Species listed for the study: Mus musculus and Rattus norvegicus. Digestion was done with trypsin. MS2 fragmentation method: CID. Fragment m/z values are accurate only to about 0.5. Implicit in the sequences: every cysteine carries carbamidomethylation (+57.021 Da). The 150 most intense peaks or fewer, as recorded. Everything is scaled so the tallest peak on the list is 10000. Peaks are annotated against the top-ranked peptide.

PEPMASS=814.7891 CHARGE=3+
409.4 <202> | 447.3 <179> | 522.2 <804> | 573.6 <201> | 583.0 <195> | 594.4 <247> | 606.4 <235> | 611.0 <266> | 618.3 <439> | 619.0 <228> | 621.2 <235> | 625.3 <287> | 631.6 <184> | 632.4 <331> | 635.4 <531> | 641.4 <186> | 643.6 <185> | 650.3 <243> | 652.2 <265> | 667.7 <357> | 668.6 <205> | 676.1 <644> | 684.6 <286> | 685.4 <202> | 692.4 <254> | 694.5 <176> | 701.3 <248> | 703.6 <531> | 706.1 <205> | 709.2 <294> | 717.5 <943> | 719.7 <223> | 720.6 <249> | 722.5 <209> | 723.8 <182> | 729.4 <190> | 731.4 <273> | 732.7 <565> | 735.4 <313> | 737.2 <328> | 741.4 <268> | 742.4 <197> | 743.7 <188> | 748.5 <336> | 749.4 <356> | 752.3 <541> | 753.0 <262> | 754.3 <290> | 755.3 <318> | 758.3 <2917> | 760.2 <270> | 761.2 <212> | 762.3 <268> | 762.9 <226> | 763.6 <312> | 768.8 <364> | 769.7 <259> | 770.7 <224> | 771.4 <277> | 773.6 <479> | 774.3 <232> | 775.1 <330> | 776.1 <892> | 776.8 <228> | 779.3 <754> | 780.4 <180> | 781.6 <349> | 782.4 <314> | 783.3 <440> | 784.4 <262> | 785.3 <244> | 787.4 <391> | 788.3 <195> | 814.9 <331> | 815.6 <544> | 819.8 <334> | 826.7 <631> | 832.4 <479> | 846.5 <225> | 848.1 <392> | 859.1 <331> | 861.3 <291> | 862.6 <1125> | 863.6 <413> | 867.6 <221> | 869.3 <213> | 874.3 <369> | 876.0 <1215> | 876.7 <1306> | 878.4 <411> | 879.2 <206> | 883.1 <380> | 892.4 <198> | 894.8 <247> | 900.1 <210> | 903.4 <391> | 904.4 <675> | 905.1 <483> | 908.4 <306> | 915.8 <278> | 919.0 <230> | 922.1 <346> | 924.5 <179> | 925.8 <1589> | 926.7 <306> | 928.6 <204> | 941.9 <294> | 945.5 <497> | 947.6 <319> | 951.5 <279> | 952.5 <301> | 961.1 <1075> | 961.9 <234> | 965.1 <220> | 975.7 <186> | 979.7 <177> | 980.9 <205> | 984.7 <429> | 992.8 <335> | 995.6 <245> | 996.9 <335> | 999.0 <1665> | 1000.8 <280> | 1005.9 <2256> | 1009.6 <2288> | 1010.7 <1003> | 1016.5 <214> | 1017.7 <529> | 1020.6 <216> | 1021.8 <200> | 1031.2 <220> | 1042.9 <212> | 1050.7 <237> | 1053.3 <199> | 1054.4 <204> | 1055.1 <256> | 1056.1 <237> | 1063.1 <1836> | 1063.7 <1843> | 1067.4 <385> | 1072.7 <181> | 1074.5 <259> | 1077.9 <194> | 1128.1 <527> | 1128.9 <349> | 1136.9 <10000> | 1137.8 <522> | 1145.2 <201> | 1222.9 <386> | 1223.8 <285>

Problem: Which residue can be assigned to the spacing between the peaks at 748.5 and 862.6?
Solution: The gap amounts to 114.1; the matching residue is asparagine (N) at residue mass 114.0.

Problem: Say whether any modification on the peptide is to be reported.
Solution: The answer is no.

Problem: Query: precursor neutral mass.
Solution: The calculation (m/z − 1.00728) × 3 returns 2441.345 Da.

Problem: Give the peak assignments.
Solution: 522.2 = y4, 635.4 = y5 +L, 748.5 = y6 +I, 862.6 = y7 +N, 1009.6 = y8 +F, 776.1 = y13++, 876.0 = y15++ +VT, 925.8 = y16++ +V, 1005.9 = y17++ +C, 1063.1 = y18++ +D, 1136.9 = y19++ +F, 758.3 = y19+++, 717.5 = b13++, 961.1 = b17++, 863.6 = y7 iso1, 1010.7 = y8 iso1

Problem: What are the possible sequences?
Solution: AVFDCVVTSLKNVFNILIVYK 0.99

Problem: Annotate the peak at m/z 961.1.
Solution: m/z: 961.1 | Ion: b17++ | Description: the first 17 residues (AVFDCVVTSLKNVFNIL), charge 2+